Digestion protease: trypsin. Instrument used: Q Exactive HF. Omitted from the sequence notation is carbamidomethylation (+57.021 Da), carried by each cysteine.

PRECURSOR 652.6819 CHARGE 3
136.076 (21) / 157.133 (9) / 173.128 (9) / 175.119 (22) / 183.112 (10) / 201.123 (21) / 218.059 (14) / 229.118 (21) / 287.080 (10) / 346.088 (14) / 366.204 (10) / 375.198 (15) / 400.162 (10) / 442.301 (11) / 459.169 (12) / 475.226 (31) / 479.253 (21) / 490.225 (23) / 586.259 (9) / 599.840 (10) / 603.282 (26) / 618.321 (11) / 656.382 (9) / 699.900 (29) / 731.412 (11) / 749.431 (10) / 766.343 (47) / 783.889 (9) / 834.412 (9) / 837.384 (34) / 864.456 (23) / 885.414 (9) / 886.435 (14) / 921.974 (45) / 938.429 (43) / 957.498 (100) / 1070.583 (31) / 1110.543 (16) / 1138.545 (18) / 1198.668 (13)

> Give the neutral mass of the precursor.
Neutral mass = 3 × (m/z − 1.00728) = 1955.024 Da.

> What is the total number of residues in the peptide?
17 residues long.

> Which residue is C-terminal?
R, arginine.

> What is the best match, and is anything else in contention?
IDDDVSLKLPELKDAER - 99%

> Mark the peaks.
y1+ at 175.12 | a2+ at 201.12 | b2+ at 229.12 | DDD internal at 346.09 | y6++ at 366.20 | y3+ at 375.20 | SLKL internal at 442.30 | b4+ at 459.17 | y8++ at 479.25 | y4+ at 490.23 | y10++ at 599.84 | y5+ at 618.32 | y11++ at 656.38 | y12++ at 699.90 | y6+ at 731.41 | y13++ at 749.43 | y15++ at 864.46 | b8+ at 886.44 | y16++ at 921.97 | y8+ at 957.50 | y9+ at 1070.58 | y10+ at 1198.67
Probable second peptide in the scan: GCSIINTASITAYQGNER (3+), giving b2+ at 218.06 | y4+ at 475.23 | y5+ at 603.28 | y6+ at 766.34 | y7+ at 837.38 | y8+ at 938.43 | y10+ at 1138.55